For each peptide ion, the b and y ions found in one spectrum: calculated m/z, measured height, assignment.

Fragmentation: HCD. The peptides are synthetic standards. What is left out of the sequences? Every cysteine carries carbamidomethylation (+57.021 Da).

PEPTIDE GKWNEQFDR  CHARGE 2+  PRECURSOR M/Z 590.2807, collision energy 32
175.1190 32 y1
186.1237 58 b2
290.1459 7 y2
372.2030 21 b3
437.2143 14 y3
486.2459 2 b4
497.7225 3 y7++
561.7700 13 y8++
565.2729 27 y4
615.2885 3 b5
694.3155 28 y5
808.3584 69 y6
994.4377 100 y7
1005.4424 3 b8

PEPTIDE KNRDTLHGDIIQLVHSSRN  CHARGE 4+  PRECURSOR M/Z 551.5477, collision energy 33
133.0608 20 y1
300.6461 97 y5++
350.1803 20 y6++
364.7061 7 b6++
376.1939 13 y3
406.7223 3 y7++
433.2356 77 b7++
461.7463 13 b8++
463.2259 70 y4
464.5845 17 b12+++
470.7516 7 y8++
492.5953 43 y13+++
514.2732 13 b4
519.2598 50 b9++
527.2936 13 y9++
563.9725 7 y15+++
575.8018 60 b10++
580.9883 7 b15+++
583.8356 7 y10++
600.2849 100 y5
632.3439 57 b11++
641.3491 13 y11++
669.8599 27 y12++
692.3629 3 y18+++
696.3731 70 b12++
699.3533 23 y6
728.4050 13 b6
738.3893 10 y13++
752.9152 33 b13++
802.4493 10 b14++
812.4373 10 y7
940.4959 7 y8

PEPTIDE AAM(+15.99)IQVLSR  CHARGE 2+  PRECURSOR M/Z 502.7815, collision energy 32
143.0815 16 b2
175.1190 10 y1
262.1510 21 y2
290.1169 48 b3
375.2350 26 y3
403.2010 5 b4
431.7444 9 y7++
467.2629 5 y8++
474.3035 47 y4
531.2595 2 b5
602.3621 100 y5
630.3279 2 b6
715.4461 92 y6
862.4815 13 y7